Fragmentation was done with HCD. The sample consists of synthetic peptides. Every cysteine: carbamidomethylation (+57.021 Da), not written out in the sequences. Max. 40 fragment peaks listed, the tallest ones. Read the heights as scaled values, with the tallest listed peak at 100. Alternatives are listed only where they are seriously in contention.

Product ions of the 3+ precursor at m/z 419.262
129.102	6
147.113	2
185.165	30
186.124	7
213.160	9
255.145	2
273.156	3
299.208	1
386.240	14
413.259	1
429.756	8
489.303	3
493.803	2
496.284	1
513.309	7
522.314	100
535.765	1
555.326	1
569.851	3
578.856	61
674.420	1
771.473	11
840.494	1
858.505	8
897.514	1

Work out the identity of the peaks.
- 147.113: y1 +K
- 489.303: y4 +TQL
- 674.420: y6 +GK
- 771.473: y7 +P
- 386.240: y7 2+
- 858.505: y8 +S
- 429.756: y8 2+
- 493.803: y9 2+ +K
- 522.314: y10 2+ +G
- 578.856: y11 2+ +L
- 213.160: b2 +VL
- 129.102: y1-H2O
- 840.494: y8-H2O
- 513.309: y10-H2O 2+
- 569.851: y11-H2O 2+
- 185.165: a2
- 413.259: p-H2O 3+
- 186.124: int GK
- 255.145: int GKS-H2O
- 273.156: int GKS
- 299.208: int LGK

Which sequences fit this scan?
VLGKSPGKTQLK (high)

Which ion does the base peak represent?
The m/z 522.314 peak is y10 2+, meaning the last 10 residues (GKSPGKTQLK), charge 2+.